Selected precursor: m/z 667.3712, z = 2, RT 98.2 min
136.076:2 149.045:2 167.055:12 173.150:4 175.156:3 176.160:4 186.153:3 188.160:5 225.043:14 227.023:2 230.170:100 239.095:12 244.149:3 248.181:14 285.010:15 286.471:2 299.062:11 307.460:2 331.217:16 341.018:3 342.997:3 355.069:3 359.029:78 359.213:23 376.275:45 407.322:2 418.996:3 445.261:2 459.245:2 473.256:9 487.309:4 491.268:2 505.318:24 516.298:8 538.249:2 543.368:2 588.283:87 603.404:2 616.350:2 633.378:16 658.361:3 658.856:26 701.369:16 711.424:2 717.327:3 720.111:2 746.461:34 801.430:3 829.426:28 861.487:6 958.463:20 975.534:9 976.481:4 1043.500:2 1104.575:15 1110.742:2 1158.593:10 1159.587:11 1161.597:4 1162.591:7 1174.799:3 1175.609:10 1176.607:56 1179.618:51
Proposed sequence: [TMT6plex]-ENDLQEK[TMT6plex]
How sure: secure, 99%
Other candidates: none found
Mass error: -0.9 ppm
Intensity explained: 54%
Bond coverage: 6 of 6
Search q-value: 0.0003
From protein: A-kinase anchor protein 9 (AKAP9, Q99996)
Protein positions: 763-769
Taxon: Homo sapiens
Measured neutral mass: 1332.728 Da
Order taken from the database: none
Fragment ions: 230.17 [tag ion] | 331.22 [a(1)] | 359.21 [b(1)] | 376.28 [y(1)] | 445.26 [a(2)] | 473.26 [b(2)] | 487.31 [y(2)-H2O] | 505.32 [y(2)] | 588.28 [b(3)] | 616.35 [y(3)-NH3] | 633.38 [y(3)] | 658.36 [precursor-H2O++] | 658.86 [precursor-NH3++] | 701.37 [b(4)] | 746.46 [y(4)] | 801.43 [a(5)] | 829.43 [b(5)] | 861.49 [y(5)] | 958.46 [b(6)] | 975.53 [y(6)]

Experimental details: The analysed material came from Homo sapiens. Sample details: material: lung tissue; clinical group: never-smoker lung adenocarcinoma without EGFR or ALK alteration; extract: tryptic peptides, high-pH reversed-phase fraction, global proteome; fraction: 11. enzyme=trypsin. Fragment spectra were generated by HCD and measured on Q Exactive.